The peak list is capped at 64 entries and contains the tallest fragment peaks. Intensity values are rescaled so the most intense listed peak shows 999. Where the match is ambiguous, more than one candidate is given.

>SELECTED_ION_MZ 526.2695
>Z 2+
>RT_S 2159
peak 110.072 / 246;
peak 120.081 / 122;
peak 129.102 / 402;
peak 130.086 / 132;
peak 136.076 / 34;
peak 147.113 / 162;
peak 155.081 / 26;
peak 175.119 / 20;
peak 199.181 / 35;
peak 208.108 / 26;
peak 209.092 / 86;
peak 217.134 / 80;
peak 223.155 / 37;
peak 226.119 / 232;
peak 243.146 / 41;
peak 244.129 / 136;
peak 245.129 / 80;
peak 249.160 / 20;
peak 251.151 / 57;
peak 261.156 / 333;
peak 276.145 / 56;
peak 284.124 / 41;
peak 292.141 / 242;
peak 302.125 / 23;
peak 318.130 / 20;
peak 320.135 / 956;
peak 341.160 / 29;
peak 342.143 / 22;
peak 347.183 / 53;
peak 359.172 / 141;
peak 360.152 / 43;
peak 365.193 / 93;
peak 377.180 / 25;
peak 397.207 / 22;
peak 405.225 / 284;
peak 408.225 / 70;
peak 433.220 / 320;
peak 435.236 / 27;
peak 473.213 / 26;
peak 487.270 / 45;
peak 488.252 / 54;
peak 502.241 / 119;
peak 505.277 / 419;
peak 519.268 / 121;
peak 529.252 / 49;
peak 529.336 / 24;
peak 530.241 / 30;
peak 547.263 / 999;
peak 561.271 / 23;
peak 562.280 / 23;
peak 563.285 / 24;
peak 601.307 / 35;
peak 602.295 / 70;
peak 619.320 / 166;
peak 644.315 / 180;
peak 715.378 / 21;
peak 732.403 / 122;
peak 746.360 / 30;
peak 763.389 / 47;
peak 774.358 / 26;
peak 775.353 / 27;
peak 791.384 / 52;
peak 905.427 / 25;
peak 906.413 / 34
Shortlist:
1) [Gln->pyro-Glu]-QAHLNPFNK | almost certain
Mods: cyclisation to pyroglutamate on the N-terminus; Elemental formula: C48H70N14O13; Theoretical neutral mass: 1050.5247 Da; Bond coverage: 7 of 8; Protein: Differentially expressed in FDCP 8 homolog (DEF8, Q6ZN54); Taxon: Homo sapiens; Neutral mass: 1050.524 Da
Annotated peaks:
147.11,y1
261.16,y2
408.23,y3
505.28,y4
619.32,y5
732.40,y6
435.24,y7++
320.14,b3
433.22,b4
547.26,b5
644.32,b6
791.38,b7
905.43,b8
129.10,y1-H2O
130.09,y1-NH3
243.15,y2-H2O
244.13,y2-NH3
487.27,y4-H2O
488.25,y4-NH3
602.30,y5-NH3
715.38,y6-NH3
302.13,b3-H2O
208.11,b4-H2O++
529.25,b5-H2O
530.24,b5-NH3
774.36,b7-NH3
155.08,a2
292.14,a3
405.23,a4
519.27,a5
763.39,a7
217.13,int PF-CO
223.16,int HL-CO
245.13,int PF
251.15,int HL
359.17,int NPF
365.19,int HLN
473.21,int NPFN
110.07,imm H
120.08,imm F

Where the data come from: The sample derives from Homo sapiens. Cleaved with trypsin. Dissociation method: HCD.